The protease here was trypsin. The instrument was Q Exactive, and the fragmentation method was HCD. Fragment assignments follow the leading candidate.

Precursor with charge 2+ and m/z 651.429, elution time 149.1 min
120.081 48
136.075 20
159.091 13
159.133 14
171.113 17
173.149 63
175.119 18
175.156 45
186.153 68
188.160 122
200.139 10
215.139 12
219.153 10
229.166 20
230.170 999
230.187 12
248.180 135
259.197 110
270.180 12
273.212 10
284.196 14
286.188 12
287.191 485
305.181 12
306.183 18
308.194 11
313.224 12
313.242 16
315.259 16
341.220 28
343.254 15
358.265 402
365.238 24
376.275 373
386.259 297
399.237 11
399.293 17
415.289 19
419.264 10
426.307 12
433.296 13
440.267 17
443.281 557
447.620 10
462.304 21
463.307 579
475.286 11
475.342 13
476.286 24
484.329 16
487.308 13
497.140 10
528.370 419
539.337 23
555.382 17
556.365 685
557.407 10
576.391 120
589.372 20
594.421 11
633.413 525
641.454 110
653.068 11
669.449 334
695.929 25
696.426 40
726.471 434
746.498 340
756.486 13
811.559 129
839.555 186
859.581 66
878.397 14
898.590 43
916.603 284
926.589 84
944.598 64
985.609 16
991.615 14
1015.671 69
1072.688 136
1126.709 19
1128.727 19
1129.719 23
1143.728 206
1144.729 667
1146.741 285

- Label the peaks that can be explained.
  * 171.11 = GL internal
* 230.17 = tag ion
* 259.20 = a1
* 270.18 = VGL internal
* 284.20 = GLL internal
* 287.19 = b1
* 341.22 = GLLG internal
* 358.27 = a2
* 365.24 = y5-NH3²⁺
* 376.28 = y1
* 386.26 = b2
* 415.29 = a3
* 443.28 = b3
* 463.31 = y2
* 528.37 = a4
* 556.37 = b4
* 576.39 = y3
* 633.41 = y4
* 641.45 = a5
* 669.45 = b5
* 726.47 = b6
* 746.50 = y5
* 811.56 = a7
* 839.56 = b7
* 859.58 = y6
* 898.59 = y7-H2O
* 916.60 = y7
* 926.59 = b8
* 1015.67 = y8

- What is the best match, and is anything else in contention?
  [TMT6plex]-GVGLLGISK[TMT6plex] (99%)